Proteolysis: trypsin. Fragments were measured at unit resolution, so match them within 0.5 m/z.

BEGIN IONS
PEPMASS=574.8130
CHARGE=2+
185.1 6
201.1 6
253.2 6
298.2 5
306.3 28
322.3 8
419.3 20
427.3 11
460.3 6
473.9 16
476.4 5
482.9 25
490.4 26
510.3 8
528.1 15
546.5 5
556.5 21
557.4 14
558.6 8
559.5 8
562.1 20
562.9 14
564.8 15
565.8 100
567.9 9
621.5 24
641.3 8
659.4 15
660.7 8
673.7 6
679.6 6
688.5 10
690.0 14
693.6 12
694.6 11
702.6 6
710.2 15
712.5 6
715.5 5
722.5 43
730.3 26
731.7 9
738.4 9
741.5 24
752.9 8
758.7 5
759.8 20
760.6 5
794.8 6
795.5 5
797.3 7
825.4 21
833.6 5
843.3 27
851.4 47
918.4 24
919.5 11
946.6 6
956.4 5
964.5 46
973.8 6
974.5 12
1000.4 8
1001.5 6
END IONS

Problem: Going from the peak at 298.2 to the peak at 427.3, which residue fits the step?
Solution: With a residue mass of 129.0, glutamate (E) matches the gap of 129.1.

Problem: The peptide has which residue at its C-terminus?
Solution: Arginine, R.

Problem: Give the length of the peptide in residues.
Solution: A total of 10 residues.

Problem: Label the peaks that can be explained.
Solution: [(306.3, "y2 +MR"), (419.3, "y3 +L"), (490.4, "y4 +A"), (621.5, "y5 +M"), (722.5, "y6 +T"), (851.4, "y7 +E"), (964.5, "y8 +L"), (482.9, "y8²⁺"), (185.1, "b2 +AL"), (298.2, "b3 +L"), (427.3, "b4 +E"), (659.4, "b6 +TM"), (730.3, "b7 +A"), (974.5, "b9 +LM"), (833.6, "y7-H2O"), (510.3, "b5-H2O"), (641.3, "b6-H2O"), (712.5, "b7-H2O"), (825.4, "b8-H2O"), (956.4, "b9-H2O"), (565.8, "precursor-H2O²⁺")]

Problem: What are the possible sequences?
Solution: ALLETMALMR
Conf.: almost certain, 99%
Alternative assignments: none in contention

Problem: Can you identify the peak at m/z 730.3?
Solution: The peak at m/z 730.3 belongs to b7, i.e. the first 7 residues (ALLETMA), charge 1+.